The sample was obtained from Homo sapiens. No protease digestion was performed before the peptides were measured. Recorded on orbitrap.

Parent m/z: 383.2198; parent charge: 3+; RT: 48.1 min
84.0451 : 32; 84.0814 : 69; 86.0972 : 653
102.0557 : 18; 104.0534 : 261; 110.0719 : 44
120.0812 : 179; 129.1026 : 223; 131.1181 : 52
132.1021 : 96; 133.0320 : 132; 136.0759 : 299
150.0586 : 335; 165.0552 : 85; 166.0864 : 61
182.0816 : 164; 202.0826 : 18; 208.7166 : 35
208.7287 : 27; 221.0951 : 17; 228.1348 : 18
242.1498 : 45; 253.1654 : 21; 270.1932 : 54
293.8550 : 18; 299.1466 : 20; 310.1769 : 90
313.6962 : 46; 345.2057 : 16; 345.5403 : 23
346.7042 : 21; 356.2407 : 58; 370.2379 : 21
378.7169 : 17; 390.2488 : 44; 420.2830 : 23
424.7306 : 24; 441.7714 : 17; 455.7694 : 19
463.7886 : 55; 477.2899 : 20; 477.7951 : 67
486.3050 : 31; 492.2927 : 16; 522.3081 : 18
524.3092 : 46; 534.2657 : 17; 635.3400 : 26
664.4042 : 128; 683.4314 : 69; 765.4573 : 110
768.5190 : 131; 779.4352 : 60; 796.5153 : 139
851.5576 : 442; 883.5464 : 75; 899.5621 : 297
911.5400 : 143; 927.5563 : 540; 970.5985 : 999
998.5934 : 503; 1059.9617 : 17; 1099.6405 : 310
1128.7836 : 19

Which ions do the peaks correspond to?
84.0451 -> E-H2O immonium | 84.0814 -> K-NH3 immonium | 86.0972 -> L/I immonium | 102.0557 -> E immonium | 104.0534 -> M immonium | 150.0586 -> y1 | 221.0951 -> y2 | 390.2488 -> b6-NH3++ | 455.7694 -> b7-NH3++ | 683.4314 -> b5 | 768.5190 -> a6 | 796.5153 -> b6 | 899.5621 -> a7 | 927.5563 -> b7 | 970.5985 -> a8 | 998.5934 -> b8

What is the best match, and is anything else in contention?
{"KRIREIMAM": "high, 95%"}